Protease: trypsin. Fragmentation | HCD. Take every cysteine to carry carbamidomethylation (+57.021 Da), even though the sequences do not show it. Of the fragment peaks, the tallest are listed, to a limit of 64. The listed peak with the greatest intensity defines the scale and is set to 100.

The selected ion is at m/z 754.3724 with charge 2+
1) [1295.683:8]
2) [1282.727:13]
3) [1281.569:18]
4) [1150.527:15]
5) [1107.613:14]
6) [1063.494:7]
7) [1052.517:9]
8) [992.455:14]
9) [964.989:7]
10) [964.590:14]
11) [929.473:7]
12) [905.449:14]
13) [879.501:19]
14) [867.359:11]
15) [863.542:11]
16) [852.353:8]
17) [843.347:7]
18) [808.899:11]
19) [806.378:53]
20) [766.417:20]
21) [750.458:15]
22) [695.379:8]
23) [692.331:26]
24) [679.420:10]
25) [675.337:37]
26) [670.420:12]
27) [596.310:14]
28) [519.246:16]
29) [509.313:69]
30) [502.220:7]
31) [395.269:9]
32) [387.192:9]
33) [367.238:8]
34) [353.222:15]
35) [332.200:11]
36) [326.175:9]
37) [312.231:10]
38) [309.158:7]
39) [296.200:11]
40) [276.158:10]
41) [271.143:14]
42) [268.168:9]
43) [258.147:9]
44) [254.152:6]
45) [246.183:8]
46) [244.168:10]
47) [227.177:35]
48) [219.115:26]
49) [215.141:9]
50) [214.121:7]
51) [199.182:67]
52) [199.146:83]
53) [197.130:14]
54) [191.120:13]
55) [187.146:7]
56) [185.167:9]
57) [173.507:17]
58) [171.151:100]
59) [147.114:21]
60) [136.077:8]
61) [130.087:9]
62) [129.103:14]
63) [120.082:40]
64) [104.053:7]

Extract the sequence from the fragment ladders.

The uncharged mass of the precursor at m/z 754.3724 (2+) is 1506.730 Da.

For the y series, read from the C-terminus and start from water plus a proton (19.018):
y1 147.114: +128.096 = K
y 692.331: +545.217 = an open gap
y 806.378: +114.047 = N
y 992.455: +186.077 = W
y 1063.494: +71.039 = A
y 1150.527: +87.033 = S
y 1281.569: +131.042 = M
Mass difference, last y ion to MH+: 226.17 = perhaps L/I + L/I

Together the steps give (226.17 Da)MSAWN(545.217 Da)K, with each open stretch written as its mass.

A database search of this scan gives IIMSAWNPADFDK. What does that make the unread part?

- II: calculated 226.168, observed 226.17
- PADFD: calculated 545.212, observed 545.217
Peptide mass: 1506.718 Da (calculated).

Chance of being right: 99%
Marked peaks: 104.053 is immonium M, 120.082 is immonium F, 129.103 is y1-H2O, 130.087 is y1-NH3, 147.114 is y1, 199.182 is a2, 227.177 is b2, 692.331 is y6, 806.378 is y7, 992.455 is y8, 1063.494 is y9, 1150.527 is y10, 1281.569 is y11